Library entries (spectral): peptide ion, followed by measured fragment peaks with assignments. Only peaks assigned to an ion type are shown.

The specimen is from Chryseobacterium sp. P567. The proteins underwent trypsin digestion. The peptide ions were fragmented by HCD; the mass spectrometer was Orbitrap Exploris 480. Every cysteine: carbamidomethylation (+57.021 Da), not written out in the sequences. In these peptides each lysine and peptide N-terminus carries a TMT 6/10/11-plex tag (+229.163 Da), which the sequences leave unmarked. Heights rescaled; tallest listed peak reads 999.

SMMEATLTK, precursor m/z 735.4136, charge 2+
1. 230.17 (999) whole tag
2. 317.20 (303) b1
3. 376.28 (549) y1
4. 420.25 (112) a2
5. 448.24 (296) b2
6. 477.32 (338) y2
7. 579.28 (232) b3
8. 590.41 (216) y3
9. 680.33 (123) a4
10. 691.45 (275) y4
11. 708.33 (477) b4
12. 726.40 (295) parent-H2O++
13. 762.49 (342) y5
14. 779.36 (306) b5
15. 880.41 (361) b6
16. 891.53 (247) y6
17. 975.48 (109) b7-H2O
18. 993.49 (223) b7
19. 1022.58 (208) y7
20. 1094.54 (171) b8
21. 1153.62 (168) y8
Confidence in the match: highly likely

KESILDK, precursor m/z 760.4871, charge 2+
1. 230.17 (888) whole tag
2. 376.28 (999) y1
3. 491.30 (153) y2
4. 572.85 (160) b6++
5. 587.43 (189) b1
6. 604.39 (98) y3
7. 716.47 (143) b2
8. 751.48 (179) parent-H2O++
9. 803.50 (71) b3
10. 804.50 (138) y5
11. 933.54 (142) y6
12. 1144.70 (740) b6
Confidence in the match: almost certain

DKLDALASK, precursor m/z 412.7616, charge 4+
1. 230.17 (54) whole tag
2. 232.16 (15) y2++
3. 345.20 (12) b1
4. 351.73 (60) b2++
5. 376.28 (130) y1
6. 408.27 (49) b3++
7. 445.30 (13) y2-H2O
8. 463.31 (264) y2
9. 465.79 (999) b4++
10. 501.30 (494) b5++
11. 516.33 (108) y3-H2O
12. 534.34 (162) y3
13. 557.85 (120) b6++
14. 593.37 (16) b7++
Confidence in the match: almost certain

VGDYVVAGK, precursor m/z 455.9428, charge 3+
1. 136.08 (219) Y immonium
2. 143.12 (73) internal VA-CO
3. 171.11 (49) internal VA
4. 230.17 (130) whole tag
5. 252.67 (14) y3++
6. 301.24 (22) a1
7. 329.24 (52) b1
8. 376.28 (141) y1
9. 386.26 (16) b2
10. 433.30 (836) y2
11. 501.29 (894) b3
12. 504.33 (831) y3
13. 603.40 (310) y4
14. 636.36 (121) a4
15. 664.35 (999) b4
16. 735.42 (194) a5
17. 763.42 (611) b5
18. 834.49 (11) a6
19. 862.49 (49) b6
Confidence in the match: almost certain

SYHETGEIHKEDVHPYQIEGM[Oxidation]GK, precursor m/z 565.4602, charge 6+
1. 110.07 (795) H immonium
2. 136.08 (108) Y immonium
3. 230.17 (259) whole tag
4. 233.13 (178) internal PY-CO
5. 261.12 (100) internal PY
6. 309.17 (204) b3++
7. 317.20 (107) b1
8. 373.69 (215) b4++
9. 376.28 (264) y1
10. 389.18 (194) internal PYQ
11. 433.30 (999) y2
12. 480.27 (270) b2
13. 517.24 (130) b7++
14. 573.35 (142) y4-CH4SO
15. 617.32 (116) b3
16. 628.99 (386) b12+++
17. 637.35 (95) y4
18. 662.01 (269) b13+++
19. 702.40 (96) y5-CH4SO
20. 707.70 (338) b14+++
21. 942.98 (115) b12++
Confidence in the match: almost certain

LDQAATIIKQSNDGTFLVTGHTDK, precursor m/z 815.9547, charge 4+
1. 110.07 (573) H immonium
2. 120.08 (526) F immonium
3. 230.17 (999) whole tag
4. 365.21 (321) y4++
5. 376.28 (850) y1
6. 444.24 (262) y6++
7. 458.28 (171) b2
8. 491.30 (325) y2
9. 574.30 (222) y14+++
10. 592.35 (613) y3
11. 706.95 (338) b9++
12. 770.98 (170) b10++
13. 786.43 (373) y5
14. 811.45 (208) y18+++
15. 811.70 (246) parent-NH3++++
16. 887.48 (605) y6
17. 929.03 (251) b13++
18. 986.55 (307) y7
19. 999.06 (290) b15-H2O++
20. 1008.06 (357) b15++
21. 1081.60 (375) b16++
22. 1138.14 (329) b17++
Confidence in the match: almost certain